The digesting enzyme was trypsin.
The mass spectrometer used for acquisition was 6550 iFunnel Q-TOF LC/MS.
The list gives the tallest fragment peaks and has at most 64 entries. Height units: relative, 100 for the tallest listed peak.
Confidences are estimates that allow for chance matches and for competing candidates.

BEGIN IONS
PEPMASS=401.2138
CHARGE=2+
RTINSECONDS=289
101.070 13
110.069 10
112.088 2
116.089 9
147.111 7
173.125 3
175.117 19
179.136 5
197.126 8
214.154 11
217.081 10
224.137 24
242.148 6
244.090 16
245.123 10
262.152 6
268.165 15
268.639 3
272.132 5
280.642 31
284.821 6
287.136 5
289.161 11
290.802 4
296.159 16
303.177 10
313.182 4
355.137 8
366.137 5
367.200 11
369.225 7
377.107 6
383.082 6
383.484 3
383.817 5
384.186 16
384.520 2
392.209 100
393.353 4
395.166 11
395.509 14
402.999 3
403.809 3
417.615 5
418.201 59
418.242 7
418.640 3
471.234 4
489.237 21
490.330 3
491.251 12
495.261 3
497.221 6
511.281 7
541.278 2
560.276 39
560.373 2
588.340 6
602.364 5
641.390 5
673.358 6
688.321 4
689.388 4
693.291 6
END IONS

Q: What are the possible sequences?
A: QLAAENR, 0.99

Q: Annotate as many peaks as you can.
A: parent-H2O++ = 392.209 | y3+ = 418.201 | y5+ = 560.276 | y5++ = 280.642 | b2-H2O+ = 224.137 | y4+ = 489.237 | y1+ = 175.117 | b3-NH3+ = 296.159 | EN internal = 244.090 | a1+ = 101.070 | a2+ = 214.154 | b4-NH3+ = 367.200 | y2+ = 289.161 | y4++ = 245.123 | y6+ = 673.358 | b2+ = 242.148 | y2-NH3+ = 272.132 | y4-H2O+ = 471.234 | b3+ = 313.182 | immonium R-NH3 = 112.088

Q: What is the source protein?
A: Myosin-9 (MYH9, P35579), residues 861 to 867.

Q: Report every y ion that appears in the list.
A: y1, y2, y3, y4, y5 and y6.

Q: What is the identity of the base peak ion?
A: Ion: parent-H2O++. m/z: 392.209. Corresponds to the whole peptide after loss of water.